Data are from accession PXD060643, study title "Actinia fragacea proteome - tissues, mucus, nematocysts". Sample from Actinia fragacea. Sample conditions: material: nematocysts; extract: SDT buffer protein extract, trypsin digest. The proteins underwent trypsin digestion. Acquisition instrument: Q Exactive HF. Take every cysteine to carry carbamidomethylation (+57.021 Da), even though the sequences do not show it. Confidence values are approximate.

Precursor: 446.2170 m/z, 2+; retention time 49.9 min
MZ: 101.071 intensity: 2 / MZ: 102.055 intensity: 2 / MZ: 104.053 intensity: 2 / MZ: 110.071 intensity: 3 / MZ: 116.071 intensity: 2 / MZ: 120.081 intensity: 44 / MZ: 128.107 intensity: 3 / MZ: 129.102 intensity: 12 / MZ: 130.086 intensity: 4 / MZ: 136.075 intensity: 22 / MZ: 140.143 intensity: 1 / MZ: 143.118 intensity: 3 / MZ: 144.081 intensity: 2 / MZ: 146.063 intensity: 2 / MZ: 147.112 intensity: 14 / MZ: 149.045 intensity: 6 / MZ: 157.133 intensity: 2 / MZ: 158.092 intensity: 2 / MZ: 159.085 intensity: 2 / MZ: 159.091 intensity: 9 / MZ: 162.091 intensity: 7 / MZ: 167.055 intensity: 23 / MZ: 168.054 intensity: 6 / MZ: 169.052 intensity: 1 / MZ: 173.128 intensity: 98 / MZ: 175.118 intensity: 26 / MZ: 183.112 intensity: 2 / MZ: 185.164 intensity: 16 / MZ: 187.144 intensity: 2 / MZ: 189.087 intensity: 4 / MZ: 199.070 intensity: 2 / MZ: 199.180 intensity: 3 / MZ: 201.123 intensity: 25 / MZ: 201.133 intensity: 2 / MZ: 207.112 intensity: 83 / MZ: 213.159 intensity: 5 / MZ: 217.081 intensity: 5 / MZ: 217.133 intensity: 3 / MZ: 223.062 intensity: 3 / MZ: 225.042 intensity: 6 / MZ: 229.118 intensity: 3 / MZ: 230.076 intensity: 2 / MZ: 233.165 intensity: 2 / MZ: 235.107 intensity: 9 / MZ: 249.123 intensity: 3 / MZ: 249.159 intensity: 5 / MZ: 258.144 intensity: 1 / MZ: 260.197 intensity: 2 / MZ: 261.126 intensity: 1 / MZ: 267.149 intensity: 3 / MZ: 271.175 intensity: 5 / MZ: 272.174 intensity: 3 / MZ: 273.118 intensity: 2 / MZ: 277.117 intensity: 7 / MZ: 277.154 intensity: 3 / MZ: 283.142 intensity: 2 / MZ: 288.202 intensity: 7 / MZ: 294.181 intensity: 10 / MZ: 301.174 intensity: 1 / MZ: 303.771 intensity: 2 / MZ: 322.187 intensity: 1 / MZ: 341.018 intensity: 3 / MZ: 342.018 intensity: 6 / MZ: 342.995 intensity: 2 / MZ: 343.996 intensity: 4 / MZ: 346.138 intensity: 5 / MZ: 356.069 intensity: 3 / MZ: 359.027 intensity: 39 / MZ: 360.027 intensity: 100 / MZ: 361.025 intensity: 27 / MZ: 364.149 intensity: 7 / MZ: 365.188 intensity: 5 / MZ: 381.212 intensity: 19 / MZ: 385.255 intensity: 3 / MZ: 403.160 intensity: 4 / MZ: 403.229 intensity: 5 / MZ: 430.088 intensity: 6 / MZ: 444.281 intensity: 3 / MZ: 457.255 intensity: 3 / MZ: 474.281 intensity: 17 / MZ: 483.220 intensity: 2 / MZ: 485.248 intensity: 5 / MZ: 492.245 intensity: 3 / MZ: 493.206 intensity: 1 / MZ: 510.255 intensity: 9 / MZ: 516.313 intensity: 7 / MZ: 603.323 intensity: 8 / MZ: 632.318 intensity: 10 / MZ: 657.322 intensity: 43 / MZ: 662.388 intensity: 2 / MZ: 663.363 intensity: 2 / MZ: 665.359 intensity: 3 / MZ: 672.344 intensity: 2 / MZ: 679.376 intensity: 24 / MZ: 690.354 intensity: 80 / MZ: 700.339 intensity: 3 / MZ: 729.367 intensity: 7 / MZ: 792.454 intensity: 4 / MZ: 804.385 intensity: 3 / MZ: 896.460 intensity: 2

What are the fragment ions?
147.112 is y1, 294.181 is y2, 381.212 is y3, 510.255 is y4, 657.322 is y5, 804.385 is y6, 235.107 is b2, 129.102 is y1-H2O, 130.086 is y1-NH3, 277.154 is y2-NH3, 492.245 is y4-H2O, 493.206 is b4-H2O, 207.112 is a2, 346.138 is FES-H2O internal, 364.149 is FES internal, 102.055 is imm(E), 120.081 is imm(F)

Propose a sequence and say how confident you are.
{"SFFESFK": "99%"}

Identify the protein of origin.
Uncharacterized protein LOC116287981 (LOC116287981, A0A6P8H2D4, Actinia tenebrosa), residues 278 to 284.

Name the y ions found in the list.
y1, y2, y3, y4, y5 and y6.

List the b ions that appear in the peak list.
b2.

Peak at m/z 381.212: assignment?
m/z 381.212 is due to y3, that is, the last 3 residues (SFK), charge 1+.